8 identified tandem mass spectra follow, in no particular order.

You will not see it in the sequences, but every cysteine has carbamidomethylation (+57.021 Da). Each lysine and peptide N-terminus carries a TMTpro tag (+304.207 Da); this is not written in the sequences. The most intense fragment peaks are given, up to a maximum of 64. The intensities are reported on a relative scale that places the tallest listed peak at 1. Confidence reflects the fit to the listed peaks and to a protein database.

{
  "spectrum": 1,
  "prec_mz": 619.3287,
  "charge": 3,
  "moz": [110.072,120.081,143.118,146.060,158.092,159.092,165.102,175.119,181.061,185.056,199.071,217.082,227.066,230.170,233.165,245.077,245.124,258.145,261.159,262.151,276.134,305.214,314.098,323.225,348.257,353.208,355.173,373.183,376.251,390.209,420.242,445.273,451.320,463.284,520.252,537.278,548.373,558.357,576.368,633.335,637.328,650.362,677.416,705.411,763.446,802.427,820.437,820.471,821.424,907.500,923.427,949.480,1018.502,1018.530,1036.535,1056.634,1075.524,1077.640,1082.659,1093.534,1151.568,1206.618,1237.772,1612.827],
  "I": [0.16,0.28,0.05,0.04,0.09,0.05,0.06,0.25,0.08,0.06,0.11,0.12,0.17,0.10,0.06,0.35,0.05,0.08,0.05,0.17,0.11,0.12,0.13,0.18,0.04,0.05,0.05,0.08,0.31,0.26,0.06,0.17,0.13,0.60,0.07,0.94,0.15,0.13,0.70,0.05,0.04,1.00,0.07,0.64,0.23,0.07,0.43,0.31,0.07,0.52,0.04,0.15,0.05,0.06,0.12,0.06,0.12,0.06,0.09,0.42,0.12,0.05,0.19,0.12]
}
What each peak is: 175.119 [y1 +R], 262.151 [y2 +S], 390.209 [y3 +Q], 537.278 [y4 +F], 650.362 [y5 +L], 763.446 [y6 +L], 820.471 [y7 +G], 907.500 [y8 +S], 1036.535 [y9 +E], 1151.568 [y10 +D], 376.251 [b1 +A], 463.284 [b2 +S], 576.368 [b3 +L], 705.411 [b4 +E], 820.437 [b5 +D], 949.480 [b6 +E], 1093.534 [b8 +SG], 1206.618 [b9 +L], 158.092 [y1-NH3], 245.124 [y2-NH3], 373.183 [y3-NH3], 520.252 [y4-NH3], 633.335 [y5-NH3], 1018.530 [y9-H2O], 445.273 [b2-H2O], 558.357 [b3-H2O], 802.427 [b5-H2O], 1018.502 [b7-H2O], 1075.524 [b8-H2O], 348.257 [a1], 548.373 [a3], 677.416 [a4], 199.071 [ES-H2O internal], 217.082 [ES internal], 227.066 [ED-H2O internal], 233.165 [LF-CO internal], 245.077 [ED internal], 258.145 [SGL internal], 261.159 [LF internal], 276.134 [FQ internal], 120.081 [imm F], 305.214 [cleaved tag]
Peptide: ASLEDESGLLFQSR
Estimated probability: 99%
Modifications: only the fixed ones; Molecular formula: C74[13C]7H131N19[15N]2O28; Precursor mass error: -0.3 ppm; Share of listed intensity explained: 84%; Precursor neutral mass: 1854.964 Da; Order taken from the database: none

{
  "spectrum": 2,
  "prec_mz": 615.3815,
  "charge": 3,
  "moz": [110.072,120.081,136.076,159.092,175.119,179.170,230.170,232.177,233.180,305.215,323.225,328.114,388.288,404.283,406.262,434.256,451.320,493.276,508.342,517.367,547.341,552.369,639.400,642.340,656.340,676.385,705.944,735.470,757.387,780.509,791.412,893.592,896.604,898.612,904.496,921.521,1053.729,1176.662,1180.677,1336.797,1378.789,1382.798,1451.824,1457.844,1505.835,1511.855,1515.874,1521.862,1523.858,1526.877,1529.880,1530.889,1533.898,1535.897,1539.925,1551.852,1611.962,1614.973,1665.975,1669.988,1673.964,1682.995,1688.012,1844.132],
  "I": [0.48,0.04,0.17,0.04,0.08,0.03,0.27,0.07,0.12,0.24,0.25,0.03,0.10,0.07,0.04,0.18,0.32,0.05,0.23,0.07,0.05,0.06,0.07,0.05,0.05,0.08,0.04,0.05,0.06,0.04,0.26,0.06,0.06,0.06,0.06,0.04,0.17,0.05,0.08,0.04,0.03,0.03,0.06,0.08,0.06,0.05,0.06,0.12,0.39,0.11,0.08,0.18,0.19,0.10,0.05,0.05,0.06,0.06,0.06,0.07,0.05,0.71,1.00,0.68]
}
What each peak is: 451.320 [y1 +K], 508.342 [y2 +G], 1053.729 [y4 +LK], 705.944 [y7++ +LED], 434.256 [b1 +E], 547.341 [b2 +L], 676.385 [b3 +E], 791.412 [b4 +D], 904.496 [b5 +L], 1336.797 [b6 +K], 406.262 [a1], 1844.132 [prec], 305.215 [cleaved tag]
Peptide: ELEDLKGK
Estimated probability: 99%
Modifications: only the fixed ones; Molecular formula: C64[13C]21H145N13[15N]6O24; Precursor mass error: -0.5 ppm; Share of listed intensity explained: 28%; Precursor neutral mass: 1843.123 Da; Order taken from the database: none

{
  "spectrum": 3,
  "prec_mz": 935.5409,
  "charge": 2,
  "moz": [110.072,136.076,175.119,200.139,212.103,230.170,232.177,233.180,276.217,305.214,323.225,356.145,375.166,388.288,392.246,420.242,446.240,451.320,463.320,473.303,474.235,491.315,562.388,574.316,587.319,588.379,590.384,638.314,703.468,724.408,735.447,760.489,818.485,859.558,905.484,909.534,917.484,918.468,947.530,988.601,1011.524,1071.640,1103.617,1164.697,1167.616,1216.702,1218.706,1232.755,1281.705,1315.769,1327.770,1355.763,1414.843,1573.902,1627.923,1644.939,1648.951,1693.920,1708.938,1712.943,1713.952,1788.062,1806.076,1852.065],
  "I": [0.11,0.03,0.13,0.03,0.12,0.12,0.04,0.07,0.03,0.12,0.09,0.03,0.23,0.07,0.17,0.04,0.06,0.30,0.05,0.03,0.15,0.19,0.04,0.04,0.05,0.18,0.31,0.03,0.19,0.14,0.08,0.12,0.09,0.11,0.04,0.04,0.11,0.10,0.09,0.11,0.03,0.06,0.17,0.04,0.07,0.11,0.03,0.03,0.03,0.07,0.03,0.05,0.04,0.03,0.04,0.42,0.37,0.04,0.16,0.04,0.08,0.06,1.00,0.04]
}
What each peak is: 451.320 [y1 +K], 588.379 [y2 +H], 735.447 [y3 +F], 1011.524 [y5 +EM(ox)], 1167.616 [y7 +GV], 392.246 [b1 +S], 491.315 [b2 +V], 590.384 [b3 +V], 703.468 [b4 +I], 760.489 [b5 +G], 859.558 [b6 +V], 988.601 [b7 +E], 818.485 [y4-CH4SO], 947.530 [y5-CH4SO], 1103.617 [y7-CH4SO], 1216.702 [y8-CH4SO], 1315.769 [y9-CH4SO], 1414.843 [y10-CH4SO], 473.303 [b2-H2O], 1071.640 [b8-CH4SO], 1218.706 [b9-CH4SO], 1355.763 [b10-CH4SO], 463.320 [a2], 562.388 [a3], 110.072 [imm H], 305.214 [cleaved tag]
Peptide: SVVIGVEM(ox)FHK
Estimated probability: 99%
Modifications: oxidation on M8; Molecular formula: C73[13C]14H142N16[15N]4O22S; Precursor mass error: -0.4 ppm; Share of listed intensity explained: 41%; Precursor neutral mass: 1869.067 Da; Order taken from the database: none

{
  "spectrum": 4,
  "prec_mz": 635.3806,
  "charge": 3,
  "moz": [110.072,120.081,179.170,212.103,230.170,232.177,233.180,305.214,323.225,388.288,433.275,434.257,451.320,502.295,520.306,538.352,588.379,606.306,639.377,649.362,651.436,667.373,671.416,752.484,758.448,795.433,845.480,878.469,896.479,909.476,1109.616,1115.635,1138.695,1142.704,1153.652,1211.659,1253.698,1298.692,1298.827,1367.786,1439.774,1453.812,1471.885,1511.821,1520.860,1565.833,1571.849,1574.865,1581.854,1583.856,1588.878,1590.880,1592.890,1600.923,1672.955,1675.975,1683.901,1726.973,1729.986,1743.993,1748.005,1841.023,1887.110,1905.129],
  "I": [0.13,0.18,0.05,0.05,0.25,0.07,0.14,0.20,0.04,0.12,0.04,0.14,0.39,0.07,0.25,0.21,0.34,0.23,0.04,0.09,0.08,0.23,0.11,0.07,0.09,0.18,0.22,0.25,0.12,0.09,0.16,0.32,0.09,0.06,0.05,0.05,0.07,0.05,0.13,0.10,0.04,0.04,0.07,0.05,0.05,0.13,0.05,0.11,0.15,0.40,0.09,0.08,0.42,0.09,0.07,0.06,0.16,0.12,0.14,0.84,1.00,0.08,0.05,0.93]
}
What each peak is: 451.320 [y1 +K], 538.352 [y2 +S], 651.436 [y3 +L], 752.484 [y4 +T], 1298.827 [y6 +KN], 434.257 [b1 +E], 606.306 [b3 +GD], 1253.698 [b6 +KNT], 1453.812 [b8 +LS], 305.214 [cleaved tag]
Peptide: EGDKNTLSK
Estimated probability: 90%
Modifications: only the fixed ones; Molecular formula: C64[13C]21H145N15[15N]6O26; Precursor mass error: +0.2 ppm; Share of listed intensity explained: 14%; Precursor neutral mass: 1903.120 Da; Order taken from the database: G2-D3, K4-N5

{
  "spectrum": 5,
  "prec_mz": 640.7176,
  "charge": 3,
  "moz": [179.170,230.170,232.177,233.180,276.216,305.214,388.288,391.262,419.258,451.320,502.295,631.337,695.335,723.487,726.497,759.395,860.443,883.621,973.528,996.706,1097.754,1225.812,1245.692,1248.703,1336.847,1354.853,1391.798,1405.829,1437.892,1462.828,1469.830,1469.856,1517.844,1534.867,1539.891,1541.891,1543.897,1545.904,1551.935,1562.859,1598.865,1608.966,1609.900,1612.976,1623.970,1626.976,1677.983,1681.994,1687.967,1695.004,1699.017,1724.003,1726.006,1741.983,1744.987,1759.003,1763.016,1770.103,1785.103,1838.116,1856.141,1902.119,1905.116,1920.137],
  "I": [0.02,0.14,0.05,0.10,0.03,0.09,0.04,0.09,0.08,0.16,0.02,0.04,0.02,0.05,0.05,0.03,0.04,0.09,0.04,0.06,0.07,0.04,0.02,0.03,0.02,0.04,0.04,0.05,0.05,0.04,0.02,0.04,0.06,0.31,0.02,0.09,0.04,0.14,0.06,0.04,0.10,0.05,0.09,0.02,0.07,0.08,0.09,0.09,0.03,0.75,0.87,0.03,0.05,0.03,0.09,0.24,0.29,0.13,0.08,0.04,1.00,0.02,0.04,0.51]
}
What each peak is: 451.320 [y1 +K], 883.621 [y2 +K], 1225.812 [y4 +RW], 1354.853 [y5 +E], 419.258 [b1 +N], 695.335 [b3 +M(ox)E], 1469.830 [b6 +RWK], 1336.847 [y5-H2O], 1437.892 [y6-CH4SO], 502.295 [b2-CH4SO], 631.337 [b3-CH4SO], 1405.829 [b6-CH4SO], 391.262 [a1], 1920.137 [prec], 305.214 [cleaved tag]
Peptide: NM(ox)ERWKK
Estimated probability: 90%
Modifications: oxidation on M2; Molecular formula: C67[13C]21H145N17[15N]6O21S; Precursor mass error: +4.0 ppm; Share of listed intensity explained: 18%; Precursor neutral mass: 1919.131 Da; Order taken from the database: R4-W5

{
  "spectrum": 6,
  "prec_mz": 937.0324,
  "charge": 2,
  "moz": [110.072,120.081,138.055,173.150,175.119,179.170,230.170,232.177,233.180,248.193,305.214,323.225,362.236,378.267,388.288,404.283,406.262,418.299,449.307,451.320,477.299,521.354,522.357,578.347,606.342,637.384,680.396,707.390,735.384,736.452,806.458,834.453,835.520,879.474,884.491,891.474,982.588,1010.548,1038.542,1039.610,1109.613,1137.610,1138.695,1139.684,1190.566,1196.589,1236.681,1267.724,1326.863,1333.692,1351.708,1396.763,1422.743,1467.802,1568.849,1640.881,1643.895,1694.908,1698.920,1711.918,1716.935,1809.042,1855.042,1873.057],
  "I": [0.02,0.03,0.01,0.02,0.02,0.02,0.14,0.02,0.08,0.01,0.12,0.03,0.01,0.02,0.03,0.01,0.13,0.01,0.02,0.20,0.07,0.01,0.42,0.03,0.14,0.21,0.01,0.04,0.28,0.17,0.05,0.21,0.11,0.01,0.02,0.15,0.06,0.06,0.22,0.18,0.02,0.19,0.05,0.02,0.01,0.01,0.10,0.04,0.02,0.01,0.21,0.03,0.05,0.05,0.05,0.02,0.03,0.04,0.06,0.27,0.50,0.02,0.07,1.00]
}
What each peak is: 451.320 [y1 +K], 522.357 [y2 +A], 637.384 [y3 +D], 736.452 [y4 +V], 835.520 [y5 +V], 982.588 [y6 +F], 1039.610 [y7 +G], 1267.724 [y9 +EV], 1396.763 [y10 +E], 1467.802 [y11 +A], 406.262 [b1 +T], 477.299 [b2 +A], 606.342 [b3 +E], 735.384 [b4 +E], 834.453 [b5 +V], 891.474 [b6 +G], 1038.542 [b7 +F], 1137.610 [b8 +V], 1236.681 [b9 +V], 1351.708 [b10 +D], 1422.743 [b11 +A], 1333.692 [b10-H2O], 378.267 [a1], 449.307 [a2], 578.347 [a3], 707.390 [a4], 806.458 [a5], 1010.548 [a7], 1109.613 [a8], 1873.057 [prec], 120.081 [imm F], 305.214 [cleaved tag]
Peptide: TAEEVGFVVDAK
Estimated probability: 99%
Modifications: only the fixed ones; Molecular formula: C72[13C]14H139N15[15N]4O26; Precursor mass error: +0.7 ppm; Share of listed intensity explained: 73%; Precursor neutral mass: 1872.050 Da; Order taken from the database: none

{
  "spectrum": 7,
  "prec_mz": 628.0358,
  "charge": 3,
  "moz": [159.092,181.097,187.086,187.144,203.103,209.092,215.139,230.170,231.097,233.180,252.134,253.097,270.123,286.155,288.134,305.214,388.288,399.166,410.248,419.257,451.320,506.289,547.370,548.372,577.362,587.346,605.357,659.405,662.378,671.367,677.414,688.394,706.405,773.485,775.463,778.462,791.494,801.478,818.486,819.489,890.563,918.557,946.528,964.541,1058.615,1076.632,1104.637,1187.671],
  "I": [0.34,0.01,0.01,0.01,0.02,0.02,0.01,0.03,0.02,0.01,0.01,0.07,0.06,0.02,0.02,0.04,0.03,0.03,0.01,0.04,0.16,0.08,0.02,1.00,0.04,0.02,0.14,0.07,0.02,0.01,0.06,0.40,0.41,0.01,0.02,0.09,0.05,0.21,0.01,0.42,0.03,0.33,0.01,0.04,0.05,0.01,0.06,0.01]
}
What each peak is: 451.320 [y1 +K], 548.372 [y2 +P], 677.414 [y3 +E], 778.462 [y4 +T], 964.541 [y5 +W], 419.257 [b1 +N], 506.289 [b2 +S], 605.357 [b3 +V], 706.405 [b4 +T], 819.489 [b5 +L], 918.557 [b6 +V], 1104.637 [b7 +W], 659.405 [y3-H2O], 946.528 [y5-H2O], 587.346 [b3-H2O], 688.394 [b4-H2O], 801.478 [b5-H2O], 1187.671 [b8-H2O], 577.362 [a3], 791.494 [a5], 890.563 [a6], 187.144 [TL-CO internal], 203.103 [TE-CO internal], 215.139 [TL internal], 231.097 [TE internal], 270.123 [WT-H2O internal], 286.155 [VW internal], 288.134 [WT internal], 159.092 [imm W], 305.214 [cleaved tag]
Peptide: NSVTLVWTEPK
Estimated probability: 99%
Modifications: only the fixed ones; Molecular formula: C74[13C]14H142N16[15N]4O24; Precursor mass error: -0.1 ppm; Share of listed intensity explained: 91%; Precursor neutral mass: 1881.086 Da; Order taken from the database: none

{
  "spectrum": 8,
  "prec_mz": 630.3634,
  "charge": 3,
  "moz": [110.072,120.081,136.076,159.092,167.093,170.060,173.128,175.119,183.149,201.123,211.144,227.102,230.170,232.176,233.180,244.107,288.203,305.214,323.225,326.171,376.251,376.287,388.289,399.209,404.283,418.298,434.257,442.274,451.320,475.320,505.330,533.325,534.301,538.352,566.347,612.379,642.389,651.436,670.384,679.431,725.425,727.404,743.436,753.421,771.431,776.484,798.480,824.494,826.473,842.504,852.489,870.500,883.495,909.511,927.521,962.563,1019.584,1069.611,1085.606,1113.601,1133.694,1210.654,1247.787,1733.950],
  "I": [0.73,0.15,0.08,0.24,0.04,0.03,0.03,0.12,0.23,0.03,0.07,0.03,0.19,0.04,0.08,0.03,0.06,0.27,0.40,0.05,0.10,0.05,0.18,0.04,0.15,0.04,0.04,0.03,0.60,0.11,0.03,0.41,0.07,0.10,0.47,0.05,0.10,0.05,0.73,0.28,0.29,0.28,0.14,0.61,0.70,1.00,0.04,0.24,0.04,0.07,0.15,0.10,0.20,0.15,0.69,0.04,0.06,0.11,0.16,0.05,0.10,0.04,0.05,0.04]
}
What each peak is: 451.320 [y1 +K], 566.347 [y2 +D], 679.431 [y3 +L], 776.484 [y4 +P], 962.563 [y5 +W], 1019.584 [y6 +G], 404.283 [b1 +V], 533.325 [b2 +E], 670.384 [b3 +H], 771.431 [b4 +T], 870.500 [b5 +V], 927.521 [b6 +G], 1113.601 [b7 +W], 1210.654 [b8 +P], 753.421 [b4-H2O], 852.489 [b5-H2O], 909.511 [b6-H2O], 376.287 [a1], 505.330 [a2], 642.389 [a3], 743.436 [a4], 842.504 [a5], 1085.606 [a7], 173.128 [TV-CO internal], 183.149 [PL-CO internal], 201.123 [TV internal], 211.144 [PL internal], 244.107 [GW internal], 326.171 [PLD internal], 110.072 [imm H], 159.092 [imm W], 305.214 [cleaved tag]
Peptide: VEHTVGWPLDK
Estimated probability: 99%
Modifications: only the fixed ones; Molecular formula: C75[13C]14H139N17[15N]4O23; Precursor mass error: -1.1 ppm; Share of listed intensity explained: 71%; Precursor neutral mass: 1888.068 Da; Order taken from the database: none

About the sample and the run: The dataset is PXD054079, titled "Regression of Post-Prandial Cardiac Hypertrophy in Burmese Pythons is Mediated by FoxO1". The sample was prepared from Python bivittatus. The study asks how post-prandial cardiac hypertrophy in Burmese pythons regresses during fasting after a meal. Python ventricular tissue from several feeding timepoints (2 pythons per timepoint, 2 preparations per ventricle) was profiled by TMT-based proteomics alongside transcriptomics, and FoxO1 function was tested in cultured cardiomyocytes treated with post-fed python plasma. Digestion: trypsin. The experiment used Q Exactive HF-X as its mass spectrometer. Processing: isotope clusters collapsed and converted to charge 1; other peaks left as measured.